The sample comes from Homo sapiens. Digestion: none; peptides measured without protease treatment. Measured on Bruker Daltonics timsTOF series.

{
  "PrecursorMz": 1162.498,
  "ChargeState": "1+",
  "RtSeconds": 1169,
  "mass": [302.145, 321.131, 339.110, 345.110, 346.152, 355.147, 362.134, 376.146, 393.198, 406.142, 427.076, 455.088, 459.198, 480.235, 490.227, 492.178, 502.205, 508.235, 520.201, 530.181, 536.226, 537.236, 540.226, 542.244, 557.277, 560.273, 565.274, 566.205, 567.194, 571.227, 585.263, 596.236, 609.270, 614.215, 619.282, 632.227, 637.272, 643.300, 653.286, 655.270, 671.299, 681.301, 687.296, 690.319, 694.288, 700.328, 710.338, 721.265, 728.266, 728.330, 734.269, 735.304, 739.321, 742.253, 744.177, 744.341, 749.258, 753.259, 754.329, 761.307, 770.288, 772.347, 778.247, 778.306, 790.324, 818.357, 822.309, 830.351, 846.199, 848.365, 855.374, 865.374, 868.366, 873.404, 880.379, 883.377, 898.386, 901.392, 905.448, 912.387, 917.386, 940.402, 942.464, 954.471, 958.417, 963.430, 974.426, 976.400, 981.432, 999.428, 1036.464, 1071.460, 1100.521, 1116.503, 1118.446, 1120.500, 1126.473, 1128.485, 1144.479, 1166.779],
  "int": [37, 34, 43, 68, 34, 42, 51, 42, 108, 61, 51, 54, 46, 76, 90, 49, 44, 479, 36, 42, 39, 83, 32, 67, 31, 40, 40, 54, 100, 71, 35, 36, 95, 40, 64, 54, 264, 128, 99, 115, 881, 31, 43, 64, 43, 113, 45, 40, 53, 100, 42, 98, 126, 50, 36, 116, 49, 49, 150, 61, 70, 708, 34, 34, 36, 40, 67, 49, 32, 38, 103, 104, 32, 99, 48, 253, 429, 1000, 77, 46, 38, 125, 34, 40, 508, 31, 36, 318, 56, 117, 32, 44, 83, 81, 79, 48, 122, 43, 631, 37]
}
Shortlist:
1. YTKDYTEGW [almost certain, 99%]
Explained intensity: 60%
Backbone bonds with an ion: 8 of 8
Precursor neutral mass: 1161.491 Da
Stretches of unproven order: none
Fragment assignments:
* 655.270 = y5
* 770.288 = y6 +D
* 898.386 = y7 +K
* 999.428 = y8 +T
* 393.198 = b3 +YTK
* 508.235 = b4 +D
* 671.299 = b5 +Y
* 772.347 = b6 +T
* 901.392 = b7 +E
* 958.417 = b8 +G
* 637.272 = y5-H2O
* 880.379 = y7-H2O
* 981.432 = y8-H2O
* 490.227 = b4-H2O
* 653.286 = b5-H2O
* 754.329 = b6-H2O
* 883.377 = b7-H2O
* 940.402 = b8-H2O
* 480.235 = a4
* 643.300 = a5
* 744.341 = a6
* 873.404 = a7
* 1144.479 = precursor-H2O